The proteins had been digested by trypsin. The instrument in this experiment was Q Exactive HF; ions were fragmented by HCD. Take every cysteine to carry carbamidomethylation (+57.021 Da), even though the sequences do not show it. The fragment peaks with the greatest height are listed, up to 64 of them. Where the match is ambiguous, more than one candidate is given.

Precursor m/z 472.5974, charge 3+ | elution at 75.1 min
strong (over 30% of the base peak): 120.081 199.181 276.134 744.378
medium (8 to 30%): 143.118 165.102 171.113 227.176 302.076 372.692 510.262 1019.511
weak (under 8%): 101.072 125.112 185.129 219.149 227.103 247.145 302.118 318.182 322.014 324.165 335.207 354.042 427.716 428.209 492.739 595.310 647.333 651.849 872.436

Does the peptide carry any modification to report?
The answer is no.

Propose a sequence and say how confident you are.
{"IIAVFQPHTFSR": "near certain"}

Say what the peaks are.
101.072 immonium Q; 120.081 immonium F; 143.118 AV-CO internal; 171.113 AV internal; 185.129 IA internal; 199.181 a(2)+; 219.149 VF-CO internal; 227.176 b(2)+; 247.145 VF internal; 276.134 FQ internal; 318.182 AVF internal; 324.165 y(5)++; 372.692 y(6)++; 427.716 y(7)-H2O++; 428.209 y(7)-NH3++; 510.262 y(4)+; 595.310 y(10)++; 647.333 y(5)+; 651.849 y(11)++; 744.378 y(6)+; 872.436 y(7)+; 1019.511 y(8)+

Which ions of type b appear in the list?
b2.

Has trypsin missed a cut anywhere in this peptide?
Zero.